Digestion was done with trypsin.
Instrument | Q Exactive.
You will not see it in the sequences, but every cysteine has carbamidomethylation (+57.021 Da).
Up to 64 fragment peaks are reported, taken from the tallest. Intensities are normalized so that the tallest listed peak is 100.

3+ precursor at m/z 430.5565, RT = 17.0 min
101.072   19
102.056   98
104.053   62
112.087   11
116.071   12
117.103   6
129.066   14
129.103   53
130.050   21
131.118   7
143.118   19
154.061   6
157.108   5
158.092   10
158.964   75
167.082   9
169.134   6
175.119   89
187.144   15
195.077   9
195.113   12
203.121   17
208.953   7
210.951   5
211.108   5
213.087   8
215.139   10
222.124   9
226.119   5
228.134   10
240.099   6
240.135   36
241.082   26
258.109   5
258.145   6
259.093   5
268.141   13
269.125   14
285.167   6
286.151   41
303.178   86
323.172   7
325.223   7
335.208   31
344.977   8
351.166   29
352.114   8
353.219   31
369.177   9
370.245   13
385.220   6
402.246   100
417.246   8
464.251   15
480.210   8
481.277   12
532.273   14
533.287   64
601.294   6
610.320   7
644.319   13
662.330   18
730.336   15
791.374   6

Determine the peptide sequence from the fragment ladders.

The precursor's neutral mass is 1288.648 Da, given m/z 430.5565 and charge 3+.

In the y series, reading runs from the C-terminus and begins at water plus a proton (19.018):
y1 175.119: +156.101 = R
y2 303.178: +128.059 = Q
y3 402.246: +99.068 = V
y4 533.287: +131.041 = M
y5 662.330: +129.043 = E
y6 791.374: +129.044 = E
From the last y ion up to MH+: 498.28 = residues not identified by this step

The steps fix [498.28]EEMVQR, where a mass stands for residues that they leave open.

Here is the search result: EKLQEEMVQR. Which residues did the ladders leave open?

498.28 Da is EKLQ, whose residues add up to 498.280.
The whole peptide comes to 1288.645 Da, against 1288.648 measured.

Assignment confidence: secure, 99%
Explained peaks:
mz,ion
101.07,immonium Q
102.06,a1+
104.05,immonium M
112.09,immonium R-NH3
157.11,y1-H2O+
158.09,y1-NH3+
175.12,y1+
228.13,internal-VQ
240.10,internal-QE-H2O
240.14,b2-H2O+
241.08,internal-EE-H2O
258.11,internal-QE
258.15,b2+
259.09,internal-EE
285.17,y2-H2O+
286.15,y2-NH3+
303.18,y2+
353.22,b3-H2O+
370.25,internal-KLQ
385.22,y3-NH3+
402.25,y3+
481.28,b4-H2O+
533.29,y4+
610.32,b5-H2O+
644.32,y5-H2O+
662.33,y5+
791.37,y6+